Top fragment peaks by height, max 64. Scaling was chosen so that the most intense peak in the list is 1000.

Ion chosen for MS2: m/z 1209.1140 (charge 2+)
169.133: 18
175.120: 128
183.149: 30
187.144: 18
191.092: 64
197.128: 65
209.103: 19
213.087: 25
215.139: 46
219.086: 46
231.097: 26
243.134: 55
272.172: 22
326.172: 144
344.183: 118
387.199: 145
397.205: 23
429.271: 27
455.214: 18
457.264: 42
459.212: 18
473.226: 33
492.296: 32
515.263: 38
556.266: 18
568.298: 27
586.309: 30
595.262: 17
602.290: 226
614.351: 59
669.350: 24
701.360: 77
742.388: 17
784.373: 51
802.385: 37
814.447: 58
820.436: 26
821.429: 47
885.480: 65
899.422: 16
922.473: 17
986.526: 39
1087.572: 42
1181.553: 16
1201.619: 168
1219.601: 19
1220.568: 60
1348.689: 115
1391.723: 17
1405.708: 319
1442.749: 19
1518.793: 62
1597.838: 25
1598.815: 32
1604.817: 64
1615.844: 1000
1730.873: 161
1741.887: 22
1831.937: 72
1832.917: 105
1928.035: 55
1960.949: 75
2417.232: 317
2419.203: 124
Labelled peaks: 175.120 y_1, 387.199 y_3, 515.263 y_4, 602.290 y_5, 701.360 y_6, 814.447 y_7, 885.480 y_8, 986.526 y_9, 1087.572 y_10, 1201.619 y_11, 1348.689 y_12, 1405.708 y_13, 1518.793 y_14, 1615.844 y_15, 1730.873 y_16, 1831.937 y_17, 1960.949 y_18, 215.139 b_2, 344.183 b_3, 457.264 b_4, 586.309 b_5, 802.385 b_7, 1597.838 y_15-H2O, 1598.815 y_15-NH3, 197.128 b_2-H2O, 326.172 b_3-H2O, 568.298 b_5-H2O, 669.350 b_6-H2O, 784.373 b_7-H2O, 187.144 a_2, 429.271 a_4, 2417.232 p, 213.087 int(DP), 231.097 int(TE), 243.134 int(EL), 459.212 int(LETD), 473.226 int(TELE)
Proposed sequence: LTELETDPLGFNTTALVSQPDR (99%)
Modifications: none
Monoisotopic mass: 2416.2122 Da
Precursor mass error: +0.5 ppm
Share of listed intensity explained: 80%
Backbone bonds with an ion: 19 of 21
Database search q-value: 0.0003
Organism: Streptomyces rimosus
Measured neutral mass: 2416.213 Da
Residues the ladder does not order: L1-T2, P20-D21

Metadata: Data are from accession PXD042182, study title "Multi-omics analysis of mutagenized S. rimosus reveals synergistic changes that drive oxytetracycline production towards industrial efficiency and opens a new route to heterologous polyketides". Organism of origin: Streptomyces rimosus subsp. rimosus. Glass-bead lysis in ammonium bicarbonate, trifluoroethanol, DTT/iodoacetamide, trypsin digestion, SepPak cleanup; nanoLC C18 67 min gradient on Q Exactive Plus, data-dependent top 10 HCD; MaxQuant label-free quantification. Sample conditions: material: cells. Cleavage enzyme: trypsin. Peaks come from MaxQuant's processed lists, in which most multiply charged fragments are given as 1+.